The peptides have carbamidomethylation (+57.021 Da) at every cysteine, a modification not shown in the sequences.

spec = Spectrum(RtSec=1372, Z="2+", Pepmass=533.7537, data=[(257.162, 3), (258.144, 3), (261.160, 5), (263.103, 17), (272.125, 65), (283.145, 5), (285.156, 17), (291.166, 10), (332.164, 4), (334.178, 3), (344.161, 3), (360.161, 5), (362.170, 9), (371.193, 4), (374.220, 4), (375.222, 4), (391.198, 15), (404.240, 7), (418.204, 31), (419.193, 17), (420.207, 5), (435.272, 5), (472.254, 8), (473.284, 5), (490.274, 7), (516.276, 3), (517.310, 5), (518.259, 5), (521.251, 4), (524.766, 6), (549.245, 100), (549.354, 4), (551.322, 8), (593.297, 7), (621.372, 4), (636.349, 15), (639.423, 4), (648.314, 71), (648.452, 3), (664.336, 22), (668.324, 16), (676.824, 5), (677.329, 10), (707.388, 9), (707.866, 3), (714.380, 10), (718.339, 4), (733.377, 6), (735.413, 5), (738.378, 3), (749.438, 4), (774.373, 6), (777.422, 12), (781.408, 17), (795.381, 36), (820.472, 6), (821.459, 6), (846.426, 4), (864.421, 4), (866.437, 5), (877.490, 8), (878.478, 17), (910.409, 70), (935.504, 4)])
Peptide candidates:
* GVDFVMGDAR - 99%
Chemical formula: C45H71N13O15S | Calculated mass: 1065.4913 Da | Share of listed intensity explained: 55% | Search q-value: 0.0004 | From protein: FHA domain/TonB domain protein (MXAN_4867, Q1D2U8) | Specificity: one end was not made by the enzyme | Stretches of unproven order: G1-V2, G7-R10
Peak labels:
263.103  int. DF
272.125  b3
362.170  int. VDF
391.198  a4
418.204  y4
419.193  b4
518.259  b5
549.245  y5
648.314  y6
795.381  y7
910.409  y8

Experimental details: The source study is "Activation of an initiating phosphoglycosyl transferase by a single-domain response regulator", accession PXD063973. This sample is of Myxococcus xanthus DK 1622 origin. Conditions of this sample: strain: DK1622 background; material: cells. The proteins had been digested by trypsin. Measured on Orbitrap Exploris 480 (HCD).